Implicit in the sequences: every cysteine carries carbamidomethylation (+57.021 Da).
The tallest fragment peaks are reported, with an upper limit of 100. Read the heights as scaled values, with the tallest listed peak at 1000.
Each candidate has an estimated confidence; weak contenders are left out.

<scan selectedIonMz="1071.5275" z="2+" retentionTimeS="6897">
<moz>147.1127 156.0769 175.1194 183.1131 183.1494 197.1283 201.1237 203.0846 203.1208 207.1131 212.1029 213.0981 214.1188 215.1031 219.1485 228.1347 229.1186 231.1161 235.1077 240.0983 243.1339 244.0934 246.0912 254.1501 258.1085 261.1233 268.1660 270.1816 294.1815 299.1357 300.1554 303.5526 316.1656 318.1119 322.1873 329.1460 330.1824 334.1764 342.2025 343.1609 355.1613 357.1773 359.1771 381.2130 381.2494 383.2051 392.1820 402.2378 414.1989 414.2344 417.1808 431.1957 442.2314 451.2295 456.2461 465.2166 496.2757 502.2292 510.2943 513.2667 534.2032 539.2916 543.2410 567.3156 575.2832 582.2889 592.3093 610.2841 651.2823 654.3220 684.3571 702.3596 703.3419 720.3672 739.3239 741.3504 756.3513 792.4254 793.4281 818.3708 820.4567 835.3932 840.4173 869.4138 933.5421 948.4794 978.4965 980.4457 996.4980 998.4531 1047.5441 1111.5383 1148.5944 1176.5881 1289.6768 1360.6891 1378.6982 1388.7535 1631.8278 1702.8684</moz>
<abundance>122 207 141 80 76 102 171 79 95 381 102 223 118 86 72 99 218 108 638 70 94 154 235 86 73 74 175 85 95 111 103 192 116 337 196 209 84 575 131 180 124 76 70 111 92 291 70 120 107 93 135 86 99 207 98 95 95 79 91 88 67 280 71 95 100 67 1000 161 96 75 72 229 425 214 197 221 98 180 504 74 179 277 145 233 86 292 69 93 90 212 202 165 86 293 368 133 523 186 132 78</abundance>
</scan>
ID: SFVMADLPGLIEGASDGVGLGH [0.99]
Mods: none; Formula: C94H148N24O31S; Bond coverage: 14 of 21; Protein's organism: Staphylococcus aureus; Measured neutral mass: 2141.040 Da; Order taken from the database: S1-F2, A5-D6, P8-L10, G13-A14, G17-V18, G19-L20
Identified fragments: y1+ 156.08 | a2+ 207.11 | y2+ 213.10 | internal GVG 214.12 | internal GLG 228.13 | b2+ 235.11 | internal EGA-H2O 240.10 | internal EGA 258.11 | internal LPG 268.17 | internal VGL 270.18 | internal ADL 300.16 | b3-H2O+ 316.17 | internal MAD 318.11 | internal DGVG 329.15 | b3+ 334.18 | internal LPGL 381.25 | y4+ 383.21 | internal VMAD 417.18 | internal MADL 431.20 | b4+ 465.22 | internal PGLIE 510.29 | y6+ 539.29 | internal PGLIEG 567.32 | b6+ 651.28 | y7+ 654.32 | y8+ 741.35 | y10+ 869.41 | y11-H2O+ 980.45 | y11+ 998.45 | y12+ 1111.54 | y15-H2O+ 1360.69 | y15+ 1378.70

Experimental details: The biological source of the sample is Staphylococcus aureus. Sample details: strain: SA191REV (sequence type 239); material: cells; medium: LB. The protein sample was treated with trypsin for digestion. Instrument = Q Exactive HF.